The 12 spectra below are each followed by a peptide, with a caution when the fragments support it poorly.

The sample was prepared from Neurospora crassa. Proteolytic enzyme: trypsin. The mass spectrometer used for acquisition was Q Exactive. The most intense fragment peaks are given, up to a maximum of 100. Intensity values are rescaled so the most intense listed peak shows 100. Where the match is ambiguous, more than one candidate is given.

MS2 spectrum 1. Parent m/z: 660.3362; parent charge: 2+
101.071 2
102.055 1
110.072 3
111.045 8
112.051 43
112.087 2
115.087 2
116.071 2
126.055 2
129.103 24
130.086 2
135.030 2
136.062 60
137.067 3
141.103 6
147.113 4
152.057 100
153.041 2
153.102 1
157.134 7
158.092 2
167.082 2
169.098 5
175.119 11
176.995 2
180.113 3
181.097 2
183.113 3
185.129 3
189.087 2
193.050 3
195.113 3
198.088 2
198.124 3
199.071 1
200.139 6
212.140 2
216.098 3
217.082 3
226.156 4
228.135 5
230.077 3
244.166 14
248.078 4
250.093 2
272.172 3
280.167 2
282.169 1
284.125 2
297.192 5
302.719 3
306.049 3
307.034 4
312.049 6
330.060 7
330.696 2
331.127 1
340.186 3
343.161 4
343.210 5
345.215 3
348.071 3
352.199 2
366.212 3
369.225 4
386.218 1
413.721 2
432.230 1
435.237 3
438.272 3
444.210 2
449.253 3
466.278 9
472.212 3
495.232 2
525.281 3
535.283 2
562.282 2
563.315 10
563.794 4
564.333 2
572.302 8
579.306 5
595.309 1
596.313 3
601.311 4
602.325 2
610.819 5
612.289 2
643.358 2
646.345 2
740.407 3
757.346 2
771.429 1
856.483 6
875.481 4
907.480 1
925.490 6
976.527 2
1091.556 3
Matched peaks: 147.113 y1 +K, 244.166 y2 +P, 345.215 y3 +T, 646.345 y6 +TAE, 856.483 y8 +PI, 169.098 b2 +PA, 297.192 b3 +K, 129.103 y1-H2O, 130.086 y1-NH3, 226.156 y2-H2O, 280.167 b3-NH3, 366.212 b4-H3PO4, 141.103 a2, 102.055 immonium E
Matches: {"PAKS[+79.9663]PITAETPK": 0.85}
Explained intensity: 15%
Backbone bonds with an ion: 7 of 11
Residues the ladder does not order: P1-A2, P5-I6, T7-E9

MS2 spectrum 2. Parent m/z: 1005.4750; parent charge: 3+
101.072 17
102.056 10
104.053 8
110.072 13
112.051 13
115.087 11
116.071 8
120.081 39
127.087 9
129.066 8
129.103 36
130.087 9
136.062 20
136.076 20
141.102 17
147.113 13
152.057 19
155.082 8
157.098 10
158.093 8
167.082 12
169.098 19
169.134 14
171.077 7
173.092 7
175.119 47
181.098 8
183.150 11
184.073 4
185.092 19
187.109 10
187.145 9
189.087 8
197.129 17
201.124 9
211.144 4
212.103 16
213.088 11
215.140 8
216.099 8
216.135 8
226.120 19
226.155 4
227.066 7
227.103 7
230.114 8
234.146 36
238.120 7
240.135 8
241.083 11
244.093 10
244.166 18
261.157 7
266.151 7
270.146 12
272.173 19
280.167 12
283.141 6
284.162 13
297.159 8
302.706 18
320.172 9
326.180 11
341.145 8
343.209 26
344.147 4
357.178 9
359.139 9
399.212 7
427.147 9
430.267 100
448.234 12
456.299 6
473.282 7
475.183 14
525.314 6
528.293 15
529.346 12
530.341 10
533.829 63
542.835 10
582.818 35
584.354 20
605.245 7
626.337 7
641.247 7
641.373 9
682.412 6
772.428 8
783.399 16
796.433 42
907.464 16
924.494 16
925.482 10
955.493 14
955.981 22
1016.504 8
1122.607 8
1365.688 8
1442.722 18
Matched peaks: 175.119 y1 +R, 343.209 y3 +PA, 456.299 y4 +L, 584.354 y5 +Q, 796.433 y7 +PD, 924.494 y8 +Q, 215.140 b2 +TL, 158.093 y1-NH3, 326.180 y3-NH3, 907.464 y8-NH3, 197.129 b2-H2O, 284.162 b3-H3PO4, 783.399 b8-H3PO4, 187.145 a2, 341.145 internal QPD, 357.178 internal DQL, 101.072 immonium Q, 104.053 immonium M, 136.076 immonium Y
Matches: {"TLS[+79.9663]QGSNLPNMYTLGM[+15.9949]NGIQPDQLPAR as its M+2 isotope": 0.50, "TLS[+79.9663]QGSNLPNM[+15.9949]YTLGMNGIQPDQLPAR as its M+2 isotope": 0.15, "TLSQGS[+79.9663]NLPNM[+15.9949]YTLGMNGIQPDQLPAR as its M+2 isotope": 0.10}
Positional isomers that this scan does not fully resolve.

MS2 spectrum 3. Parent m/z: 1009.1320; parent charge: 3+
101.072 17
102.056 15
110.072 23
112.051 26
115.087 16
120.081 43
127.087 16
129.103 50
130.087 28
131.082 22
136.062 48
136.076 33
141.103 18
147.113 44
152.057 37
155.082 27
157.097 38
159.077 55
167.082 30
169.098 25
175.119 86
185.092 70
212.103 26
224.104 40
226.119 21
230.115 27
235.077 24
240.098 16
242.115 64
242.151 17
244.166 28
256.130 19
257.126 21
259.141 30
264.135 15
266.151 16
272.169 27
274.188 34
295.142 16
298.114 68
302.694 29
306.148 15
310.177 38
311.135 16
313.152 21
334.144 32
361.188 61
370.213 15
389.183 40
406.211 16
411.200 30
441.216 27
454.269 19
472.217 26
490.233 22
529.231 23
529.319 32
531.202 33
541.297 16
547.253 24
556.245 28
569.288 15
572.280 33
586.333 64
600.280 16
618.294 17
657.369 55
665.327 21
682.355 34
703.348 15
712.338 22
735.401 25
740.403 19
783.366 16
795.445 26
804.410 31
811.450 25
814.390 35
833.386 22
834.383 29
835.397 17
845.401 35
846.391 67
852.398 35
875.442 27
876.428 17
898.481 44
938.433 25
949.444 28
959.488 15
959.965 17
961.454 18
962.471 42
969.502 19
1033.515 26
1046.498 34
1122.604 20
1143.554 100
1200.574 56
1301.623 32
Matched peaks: 175.119 y1 +R, 274.188 y2 +V, 529.319 y5 +PSA, 586.333 y6 +G, 657.369 y7 +A, 804.410 y8 +M[+15.9949], 875.442 y9 +A, 962.471 y10 +S, 1033.515 y11 +A, 846.391 y18^2, 938.433 y20^2 +PS, 740.403 y8-CH4SO, 811.450 y9-CH4SO, 898.481 y10-CH4SO, 1143.554 y12-H2O, 572.280 y12-H2O^2, 814.390 y18-CH4SO^2, 298.114 b3-H3PO4, 411.200 b4-H3PO4, 682.355 b7-H3PO4, 795.445 b8-H3PO4, 212.103 internal ASA-H2O, 224.104 internal SPG-H2O, 226.119 internal AGP, 230.115 internal ASA, 242.115 internal SPG, 256.130 internal PSA, 295.142 internal QPS-H2O, 313.152 internal QPS, 370.213 internal IQQ, 101.072 immonium Q
Matches: {"NNS[+79.9663]ITGLIQQPSPGSSSDQASAM[+15.9949]AGPSAVR as its M+1 isotope": 0.75, "NNSIT[+79.9663]GLIQQPSPGSSSDQASAM[+15.9949]AGPSAVR as its M+1 isotope": 0.20}
Positional isomers that this scan does not fully resolve.

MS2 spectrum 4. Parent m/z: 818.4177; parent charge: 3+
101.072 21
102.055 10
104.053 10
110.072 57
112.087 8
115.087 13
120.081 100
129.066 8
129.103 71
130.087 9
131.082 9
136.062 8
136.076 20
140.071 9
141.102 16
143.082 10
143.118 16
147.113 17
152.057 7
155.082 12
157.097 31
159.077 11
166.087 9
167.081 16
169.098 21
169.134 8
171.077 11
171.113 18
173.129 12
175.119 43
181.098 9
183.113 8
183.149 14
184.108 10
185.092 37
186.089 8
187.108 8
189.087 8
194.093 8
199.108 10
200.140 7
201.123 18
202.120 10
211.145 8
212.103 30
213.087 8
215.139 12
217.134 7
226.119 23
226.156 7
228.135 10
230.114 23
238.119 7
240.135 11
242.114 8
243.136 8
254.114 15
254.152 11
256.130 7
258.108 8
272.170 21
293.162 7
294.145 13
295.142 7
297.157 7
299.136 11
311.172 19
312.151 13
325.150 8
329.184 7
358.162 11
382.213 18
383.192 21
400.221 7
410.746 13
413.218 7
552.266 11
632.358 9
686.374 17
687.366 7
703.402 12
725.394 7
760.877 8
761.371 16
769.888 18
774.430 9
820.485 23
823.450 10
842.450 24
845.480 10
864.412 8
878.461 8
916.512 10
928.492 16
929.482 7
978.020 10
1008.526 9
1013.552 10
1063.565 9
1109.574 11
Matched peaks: 175.119 y1 +R, 272.170 y2 +P, 820.485 y7, 410.746 y7^2, 230.114 b2 +QT, 329.184 b3 +V, 400.221 b4 +A, 686.374 y12-H3PO4^2, 842.450 y15-H3PO4^2, 928.492 y17-H3PO4^2, 978.020 y18-H3PO4^2, 1013.552 y19-H3PO4^2, 212.103 b2-H2O, 213.087 b2-NH3, 311.172 b3-H2O, 312.151 b3-NH3, 382.213 b4-H2O, 383.192 b4-NH3, 101.072 a1, 202.120 a2, 238.119 internal APS-H2O, 256.130 internal APS, 110.072 immonium H, 112.087 immonium R-NH3
Matches: {"QTVAVTAPSQPPHHT[+79.9663]PPRPTPR as its M+1 isotope": 0.85}
Explained intensity: 30%
Backbone bonds with an ion: 6 of 21
Residues the ladder does not order: Q1-T2, V5-T15, P16-T20

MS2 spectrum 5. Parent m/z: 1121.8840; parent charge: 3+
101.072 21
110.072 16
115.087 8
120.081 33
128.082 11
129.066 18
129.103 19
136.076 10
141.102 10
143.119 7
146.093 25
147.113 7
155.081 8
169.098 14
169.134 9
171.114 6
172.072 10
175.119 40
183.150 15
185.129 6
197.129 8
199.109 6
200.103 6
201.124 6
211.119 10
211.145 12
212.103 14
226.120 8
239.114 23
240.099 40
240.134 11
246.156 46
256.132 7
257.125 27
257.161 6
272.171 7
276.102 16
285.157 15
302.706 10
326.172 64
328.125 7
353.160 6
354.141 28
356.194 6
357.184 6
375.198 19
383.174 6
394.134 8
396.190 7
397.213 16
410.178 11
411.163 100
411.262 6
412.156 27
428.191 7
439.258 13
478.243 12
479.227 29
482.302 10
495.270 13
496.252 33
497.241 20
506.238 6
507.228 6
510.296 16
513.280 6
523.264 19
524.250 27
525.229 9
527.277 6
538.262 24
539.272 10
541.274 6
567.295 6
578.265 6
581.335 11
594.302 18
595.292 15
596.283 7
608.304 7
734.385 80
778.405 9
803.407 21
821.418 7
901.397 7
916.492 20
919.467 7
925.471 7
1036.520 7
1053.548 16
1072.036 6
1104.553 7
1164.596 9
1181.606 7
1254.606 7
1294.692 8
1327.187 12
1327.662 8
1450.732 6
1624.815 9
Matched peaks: 175.119 y1 +R, 246.156 y2 +A, 375.198 y3 +E, 538.262 y4 +Y, 734.385 y6 +PV, 257.125 b2 +QQ, 428.191 b4 +NG, 541.274 b5 +I, 357.184 y3-H2O, 803.407 y7-H3PO4, 916.492 y8-H3PO4, 1053.548 y9-H3PO4, 527.277 y9-H3PO4^2, 1181.606 y10-H3PO4, 1294.692 y11-H3PO4, 1624.815 y14-H3PO4, 1036.520 y19-H3PO4^2, 1072.036 y20-H3PO4^2, 239.114 b2-H2O, 240.099 b2-NH3, 353.160 b3-H2O, 354.141 b3-NH3, 410.178 b4-H2O, 411.163 b4-NH3, 523.264 b5-H2O, 524.250 b5-NH3, 594.302 b6-H2O, 595.292 b6-NH3, 919.467 b9-H2O, 101.072 a1, 513.280 a5, 129.066 internal AG, 141.102 internal AP-CO, 143.119 internal GI-CO, 169.098 internal AP, 169.134 internal PV-CO, 171.114 internal GI, 172.072 internal NG, 183.150 internal PL-CO, 185.129 internal IA, 197.129 internal PV, 200.103 internal AAG, 211.145 internal PL, 285.157 internal NGI, 326.172 internal PLD, 356.194 internal NGIA, 439.258 internal PLDL, 510.296 internal PLDLA, 110.072 immonium H, 120.081 immonium F, 136.076 immonium Y
Matches: {"QQNGIAPLDLAAGSFGVSQDLQHLS[+79.9663]PVYEAR as its M+2 isotope": 0.99}
Explained intensity: 65%
Backbone bonds with an ion: 8 of 30
Residues the ladder does not order: N3-G4, A6-S25, P26-V27

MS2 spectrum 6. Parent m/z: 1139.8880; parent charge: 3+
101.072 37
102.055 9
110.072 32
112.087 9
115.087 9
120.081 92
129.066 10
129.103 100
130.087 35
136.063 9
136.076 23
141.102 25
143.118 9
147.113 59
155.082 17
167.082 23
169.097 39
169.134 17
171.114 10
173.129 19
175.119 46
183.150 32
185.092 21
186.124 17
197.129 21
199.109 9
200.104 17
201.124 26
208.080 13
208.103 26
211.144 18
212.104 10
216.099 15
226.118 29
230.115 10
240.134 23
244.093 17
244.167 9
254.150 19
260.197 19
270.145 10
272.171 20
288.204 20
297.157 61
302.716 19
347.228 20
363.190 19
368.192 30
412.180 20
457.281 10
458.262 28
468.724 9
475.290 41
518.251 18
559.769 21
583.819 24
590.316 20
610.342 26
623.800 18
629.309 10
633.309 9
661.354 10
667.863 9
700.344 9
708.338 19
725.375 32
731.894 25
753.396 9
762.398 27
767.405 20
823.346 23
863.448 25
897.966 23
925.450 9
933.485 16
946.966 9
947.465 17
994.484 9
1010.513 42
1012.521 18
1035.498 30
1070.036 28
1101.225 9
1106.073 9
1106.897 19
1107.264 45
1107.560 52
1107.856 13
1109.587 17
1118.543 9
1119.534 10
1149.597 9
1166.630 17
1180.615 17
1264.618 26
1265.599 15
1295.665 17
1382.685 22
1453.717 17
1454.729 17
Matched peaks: 147.113 y1 +K, 260.197 y2 +L, 347.228 y3 +S, 475.290 y4 +Q, 590.316 y5 +D, 661.354 y6 +A, 762.398 y7 +T, 863.448 y8 +T, 1010.513 y9 +F, 1109.587 y10 +V, 1180.615 y11 +A, 1295.665 y12 +D, 1382.685 y13 +S, 1453.717 y14 +A, 823.346 b6, 412.180 b6^2, 468.724 b7^2 +L, 1035.498 b8 +V, 518.251 b8^2, 1264.618 b10 +TQ, 946.966 b16^2, 129.103 y1-H2O, 130.087 y1-NH3, 457.281 y4-H2O, 458.262 y4-NH3, 610.342 b5-H3PO4, 725.375 b6-H3PO4, 363.190 b6-H3PO4^2, 1118.543 b9-H2O, 1119.534 b9-NH3, 559.769 b9-H2O^2, 1166.630 b10-H3PO4, 583.819 b10-H3PO4^2, 623.800 b10-H2O^2, 667.863 b12-H3PO4^2, 708.338 b12-NH3^2, 731.894 b13-H3PO4^2, 767.405 b14-H3PO4^2, 897.966 b16-H3PO4^2, 933.485 b17-H3PO4^2, 1012.521 b19-H3PO4^2, 1070.036 b20-H3PO4^2, 1106.897 prec-H3PO4^3, 141.102 internal PA-CO, 143.118 internal AV-CO, 169.097 internal PA, 171.114 internal AV, 173.129 internal VT-CO, 200.104 internal AQ, 201.124 internal VT, 212.104 internal TQ-H2O, 216.099 internal QS, 226.118 internal QP, 230.115 internal TQ, 244.093 internal DQ, 297.157 internal QPA, 368.192 internal PAQA, 629.309 internal PAQAFN, 101.072 immonium Q, 112.087 immonium R-NH3, 120.081 immonium F, 947.465 b16^2 iso1, 1454.729 y14 iso1
Matches: {"DRRLS[+79.9663]DLVTQPAQAFNAASDAVFTTADQSLK as its M+1 isotope": 0.99}
Explained intensity: 69%
Backbone bonds with an ion: 19 of 30
Residues the ladder does not order: D1-D6, T9-Q10, P11-N16

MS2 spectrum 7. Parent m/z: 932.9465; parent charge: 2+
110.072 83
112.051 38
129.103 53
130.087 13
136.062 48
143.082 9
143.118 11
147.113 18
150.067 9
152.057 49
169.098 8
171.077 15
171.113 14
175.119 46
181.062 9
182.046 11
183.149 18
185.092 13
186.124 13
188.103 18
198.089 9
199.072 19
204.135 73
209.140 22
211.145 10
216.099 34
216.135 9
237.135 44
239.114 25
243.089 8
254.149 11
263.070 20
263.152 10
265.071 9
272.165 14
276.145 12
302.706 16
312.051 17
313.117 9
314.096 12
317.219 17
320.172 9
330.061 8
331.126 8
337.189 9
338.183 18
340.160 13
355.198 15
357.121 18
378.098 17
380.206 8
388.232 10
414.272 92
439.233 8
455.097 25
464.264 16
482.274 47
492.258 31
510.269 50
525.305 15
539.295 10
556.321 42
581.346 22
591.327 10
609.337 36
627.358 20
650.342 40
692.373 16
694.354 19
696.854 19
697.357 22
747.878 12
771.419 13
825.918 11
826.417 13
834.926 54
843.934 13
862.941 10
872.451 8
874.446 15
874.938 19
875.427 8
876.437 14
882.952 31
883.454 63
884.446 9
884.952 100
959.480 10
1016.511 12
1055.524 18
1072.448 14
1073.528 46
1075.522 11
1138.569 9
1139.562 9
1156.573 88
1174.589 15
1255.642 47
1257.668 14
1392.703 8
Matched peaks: 175.119 y1 +R, 388.232 y4 +GGV, 556.321 y6 +PA, 627.358 y7 +A, 771.419 y9 +GS, 872.451 y10 +T, 959.480 y11 +S, 1016.511 y12 +G, 1073.528 y13 +G, 171.113 b2 +GL, 272.165 b3 +T, 510.269 b5 +TH, 609.337 b6 +V, 539.295 y6-NH3, 697.357 y8-NH3, 1055.524 y13-H2O, 1156.573 y14-H3PO4, 1255.642 y15-H3PO4, 1392.703 y16-H3PO4, 696.854 y16-H3PO4^2, 254.149 b3-H2O, 355.198 b4-H2O, 492.258 b5-H2O, 591.327 b6-H2O, 692.373 b7-H3PO4, 1138.569 b13-H3PO4, 143.118 a2, 482.274 a5, 882.952 prec-H3PO4^2, 198.089 internal GSA-H2O, 216.099 internal GSA, 320.172 internal THV-H2O, 338.183 internal THV, 340.160 internal TTH, 439.233 internal TTHV, 110.072 immonium H, 883.454 prec-H3PO4^2 iso1
Matches: {"GLTTHVT[+79.9663]GGSTGSAPAGGVR as its M+2 isotope": 0.99}
Explained intensity: 42%
Backbone bonds with an ion: 13 of 19
Residues the ladder does not order: G1-L2, T4-H5, G12-S13, P15-A16, G17-V19

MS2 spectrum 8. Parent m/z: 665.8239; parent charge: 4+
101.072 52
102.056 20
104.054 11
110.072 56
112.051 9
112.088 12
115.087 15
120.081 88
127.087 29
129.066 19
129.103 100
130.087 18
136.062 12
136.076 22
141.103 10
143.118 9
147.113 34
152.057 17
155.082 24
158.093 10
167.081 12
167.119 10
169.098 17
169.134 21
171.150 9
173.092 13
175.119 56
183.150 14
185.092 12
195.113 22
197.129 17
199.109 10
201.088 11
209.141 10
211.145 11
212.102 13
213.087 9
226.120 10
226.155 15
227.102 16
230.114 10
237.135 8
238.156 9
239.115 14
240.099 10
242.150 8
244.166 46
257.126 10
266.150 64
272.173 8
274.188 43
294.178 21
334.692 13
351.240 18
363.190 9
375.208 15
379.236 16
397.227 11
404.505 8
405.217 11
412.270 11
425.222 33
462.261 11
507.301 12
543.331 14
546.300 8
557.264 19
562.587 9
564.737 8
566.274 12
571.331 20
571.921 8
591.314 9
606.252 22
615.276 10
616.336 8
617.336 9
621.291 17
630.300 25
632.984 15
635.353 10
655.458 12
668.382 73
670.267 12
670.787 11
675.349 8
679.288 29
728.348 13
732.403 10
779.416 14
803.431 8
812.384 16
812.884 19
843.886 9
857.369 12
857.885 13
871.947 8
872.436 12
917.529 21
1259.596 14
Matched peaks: 147.113 y1 +K, 244.166 y2 +P, 375.208 y3 +M, 571.331 y5 +PV, 668.382 y6 +P, 334.692 y6^2, 564.737 b9^2, 679.288 b11^2 +TQ, 129.103 y1-H2O, 130.087 y1-NH3, 226.155 y2-H2O, 779.416 y7-NH3, 546.300 y10-NH3^2, 363.190 b3-H3PO4, 462.261 b4-H3PO4, 566.274 b10-H3PO4^2, 606.252 b10-H2O^2, 1259.596 b11-H3PO4, 630.300 b11-H3PO4^2, 266.150 internal PPA, 379.236 internal PPAI, 425.222 internal PPVM, 635.353 internal PPAIQQ, 101.072 immonium Q, 102.056 immonium E, 104.054 immonium M, 110.072 immonium H, 112.088 immonium R-NH3
Matches: {"RHS[+79.9663]VEHSSQTQPPAIQQPPVMPK as its M+1 isotope": 0.60, "RHSVEHS[+79.9663]SQTQPPAIQQPPVMPK as its M+1 isotope": 0.15, "RHS[+79.9663]VEHSSQTQPPAIQ[+0.9840]QPPVMPK": 0.10, "RHSVEHSS[+79.9663]QTQPPAIQQPPVMPK as its M+1 isotope": 0.05}

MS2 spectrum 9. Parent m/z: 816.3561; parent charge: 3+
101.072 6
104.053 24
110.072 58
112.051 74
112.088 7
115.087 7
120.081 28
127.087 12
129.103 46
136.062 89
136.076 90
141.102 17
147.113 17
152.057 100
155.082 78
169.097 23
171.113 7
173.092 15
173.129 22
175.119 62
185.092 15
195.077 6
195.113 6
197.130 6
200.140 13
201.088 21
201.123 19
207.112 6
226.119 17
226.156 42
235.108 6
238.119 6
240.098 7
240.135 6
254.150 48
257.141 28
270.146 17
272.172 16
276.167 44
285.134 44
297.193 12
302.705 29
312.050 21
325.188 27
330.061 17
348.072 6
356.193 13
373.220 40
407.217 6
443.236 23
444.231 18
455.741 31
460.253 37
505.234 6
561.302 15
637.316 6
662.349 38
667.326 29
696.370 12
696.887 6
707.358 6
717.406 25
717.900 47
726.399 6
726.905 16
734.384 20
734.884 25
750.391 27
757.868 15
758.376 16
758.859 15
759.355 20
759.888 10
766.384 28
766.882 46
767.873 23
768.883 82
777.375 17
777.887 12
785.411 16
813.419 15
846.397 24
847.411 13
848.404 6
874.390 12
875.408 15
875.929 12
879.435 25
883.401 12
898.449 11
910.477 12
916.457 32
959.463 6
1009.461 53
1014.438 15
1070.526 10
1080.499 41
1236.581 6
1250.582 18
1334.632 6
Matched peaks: 175.119 y1 +R, 276.167 y2 +T, 373.220 y3 +P, 460.253 y4 +S, 561.302 y5 +T, 662.349 y6 +T, 777.375 y7 +D, 200.140 b2 +KA, 883.401 b9, 1014.438 b10 +M, 356.193 y3-NH3, 846.397 y8-H3PO4, 1009.461 y9-H3PO4, 505.234 y9-H3PO4^2, 1080.499 y10-H3PO4, 1236.581 y12-H3PO4, 667.326 y13-H3PO4^2, 270.146 b3-NH3, 785.411 b9-H3PO4, 916.457 b10-H3PO4, 1070.526 b12-H3PO4, 254.150 internal PGV, 325.188 internal PGVA, 104.053 immonium M, 112.088 immonium R-NH3, 136.076 immonium Y
Matches: {"KASTT[+79.9663]ISGGMPGVAYS[+79.9663]DTTSPTR as its M+2 isotope": 0.30, "KASTTIS[+79.9663]GGMPGVAYS[+79.9663]DTTSPTR as its M+2 isotope": 0.25, "KAST[+79.9663]TISGGMPGVAYS[+79.9663]DTTSPTR as its M+2 isotope": 0.20, "KAS[+79.9663]TTISGGMPGVAYS[+79.9663]DTTSPTR as its M+2 isotope": 0.20}
Positional isomers that this scan does not fully resolve.

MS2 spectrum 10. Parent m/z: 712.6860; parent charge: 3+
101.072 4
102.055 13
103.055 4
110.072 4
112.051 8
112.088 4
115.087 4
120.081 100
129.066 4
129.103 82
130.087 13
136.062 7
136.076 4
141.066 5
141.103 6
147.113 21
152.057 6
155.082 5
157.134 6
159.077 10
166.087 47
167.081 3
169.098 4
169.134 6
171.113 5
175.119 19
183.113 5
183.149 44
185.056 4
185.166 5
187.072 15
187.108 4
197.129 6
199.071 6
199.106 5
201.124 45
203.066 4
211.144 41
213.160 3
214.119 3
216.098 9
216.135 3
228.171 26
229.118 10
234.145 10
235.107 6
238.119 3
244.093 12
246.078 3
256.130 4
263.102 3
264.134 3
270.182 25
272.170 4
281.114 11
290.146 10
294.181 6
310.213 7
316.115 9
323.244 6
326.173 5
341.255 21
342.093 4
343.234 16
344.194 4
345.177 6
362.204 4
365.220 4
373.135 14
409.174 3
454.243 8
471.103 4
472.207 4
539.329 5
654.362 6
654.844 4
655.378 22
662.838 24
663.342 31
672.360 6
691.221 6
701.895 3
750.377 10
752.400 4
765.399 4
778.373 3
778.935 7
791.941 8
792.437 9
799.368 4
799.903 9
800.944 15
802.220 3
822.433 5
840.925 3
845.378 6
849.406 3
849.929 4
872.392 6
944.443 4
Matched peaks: 147.113 y1 +K, 234.145 y2 +S, 362.204 y3 +Q, 655.378 y6 +PPV, 799.368 y15^2, 229.118 b2 +DI, 326.173 b3 +P, 129.103 y1-H2O, 130.087 y1-NH3, 216.135 y2-H2O, 344.194 y3-H2O, 345.177 y3-NH3, 663.342 y13-H3PO4^2, 750.377 y15-H3PO4^2, 201.124 a2, 101.072 immonium Q, 112.088 immonium R-NH3
Matches: {"DIPLVSSSSSSRPS[+79.9663]PPVQSK as its M+1 isotope": 0.40, "DIPLVSSS[+79.9663]SSSRPSPPVQSK as its M+1 isotope": 0.10, "DIPLVSSSS[+79.9663]SSRPSPPVQSK as its M+1 isotope": 0.10, "DIPLVS[+79.9663]SSSSSRPSPPVQSK as its M+1 isotope": 0.10}
Positional isomers that this scan does not fully resolve.

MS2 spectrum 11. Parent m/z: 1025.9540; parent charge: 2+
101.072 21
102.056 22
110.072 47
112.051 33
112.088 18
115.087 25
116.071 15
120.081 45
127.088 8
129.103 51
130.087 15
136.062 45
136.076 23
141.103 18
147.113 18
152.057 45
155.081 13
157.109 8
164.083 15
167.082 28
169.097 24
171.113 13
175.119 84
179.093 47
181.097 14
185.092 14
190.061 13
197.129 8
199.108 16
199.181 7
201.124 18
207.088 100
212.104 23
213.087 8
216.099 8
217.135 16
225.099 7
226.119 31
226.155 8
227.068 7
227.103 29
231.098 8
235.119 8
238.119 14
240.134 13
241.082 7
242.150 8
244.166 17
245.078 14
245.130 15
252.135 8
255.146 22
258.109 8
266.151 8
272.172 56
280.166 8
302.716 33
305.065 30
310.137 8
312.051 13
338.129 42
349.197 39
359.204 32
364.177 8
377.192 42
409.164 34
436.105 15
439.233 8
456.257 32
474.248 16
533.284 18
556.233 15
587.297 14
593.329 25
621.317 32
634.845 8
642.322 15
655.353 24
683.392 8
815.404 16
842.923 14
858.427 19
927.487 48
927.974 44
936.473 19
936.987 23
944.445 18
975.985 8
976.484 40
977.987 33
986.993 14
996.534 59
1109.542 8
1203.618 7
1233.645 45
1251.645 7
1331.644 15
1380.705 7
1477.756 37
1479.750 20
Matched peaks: 175.119 y1 +R, 272.172 y2 +P, 359.204 y3 +S, 456.257 y4 +P, 655.353 y6 +AQ, 996.534 y9 +PMI, 171.113 b2 +AV, 157.109 y1-H2O, 255.146 y2-NH3, 439.233 y4-NH3, 533.284 y10-H3PO4^2, 1233.645 y12-H3PO4, 1380.705 y13-H3PO4, 1477.756 y14-H3PO4, 240.134 b3-H3PO4, 377.192 b4-H3PO4, 474.248 b5-H3PO4, 621.317 b6-H3PO4, 101.072 immonium Q, 110.072 immonium H, 112.088 immonium R-NH3, 120.081 immonium F
Matches: {"AVS[+79.9663]HPFPAS[+79.9663]PMIAQPSPR as its M+1 isotope": 0.99}
Explained intensity: 30%
Backbone bonds with an ion: 7 of 17
Residues the ladder does not order: A1-V2, S3-S9, P10-I12, A13-Q14

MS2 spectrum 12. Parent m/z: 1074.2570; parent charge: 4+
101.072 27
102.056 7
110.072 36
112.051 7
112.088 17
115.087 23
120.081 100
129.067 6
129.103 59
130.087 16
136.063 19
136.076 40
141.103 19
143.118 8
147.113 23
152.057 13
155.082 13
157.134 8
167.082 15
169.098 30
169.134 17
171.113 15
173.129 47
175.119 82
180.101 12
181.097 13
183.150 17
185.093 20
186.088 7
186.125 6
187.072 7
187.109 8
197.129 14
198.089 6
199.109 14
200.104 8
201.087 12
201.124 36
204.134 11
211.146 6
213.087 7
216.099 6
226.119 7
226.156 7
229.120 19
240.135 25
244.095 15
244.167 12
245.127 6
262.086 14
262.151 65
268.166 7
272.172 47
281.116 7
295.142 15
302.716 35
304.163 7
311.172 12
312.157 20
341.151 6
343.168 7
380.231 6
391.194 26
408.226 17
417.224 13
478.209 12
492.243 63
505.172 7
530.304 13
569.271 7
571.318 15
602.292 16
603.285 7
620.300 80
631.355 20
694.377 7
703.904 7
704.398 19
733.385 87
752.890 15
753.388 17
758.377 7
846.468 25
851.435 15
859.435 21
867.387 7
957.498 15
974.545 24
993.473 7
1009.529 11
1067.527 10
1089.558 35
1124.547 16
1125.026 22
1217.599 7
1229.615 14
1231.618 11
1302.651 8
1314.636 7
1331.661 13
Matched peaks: 175.119 y1 +R, 262.151 y2 +S, 391.194 y3 +E, 492.243 y4 +T, 620.300 y5 +Q, 733.385 y6 +I, 846.468 y7 +I, 1089.558 y9 +DQ, 1217.599 y10 +Q, 1331.661 y11 +N, 867.387 b8, 1125.026 b21^2, 245.127 y2-NH3, 602.292 y5-H2O, 957.498 y8-NH3, 1314.636 y11-NH3, 1124.547 b22-H3PO4^2, 1231.618 b24-H3PO4^2, 1302.651 b26-H3PO4^2, 312.157 internal DPV, 505.172 internal M[+15.9949]NQD, 101.072 immonium Q, 102.056 immonium E, 110.072 immonium H, 112.088 immonium R-NH3
Matches: {"KRS[+79.9663]SAAADSIANSN[+0.9840]INTTHLDPVDAAIM[+15.9949]NQDQIIQTESR as its M+1 isotope": 0.30, "KRS[+79.9663]SAAADSIANSNIN[+0.9840]TTHLDPVDAAIM[+15.9949]NQDQIIQTESR as its M+1 isotope": 0.30, "KRS[+79.9663]SAAADSIAN[+0.9840]SNINTTHLDPVDAAIM[+15.9949]NQDQIIQTESR as its M+1 isotope": 0.25}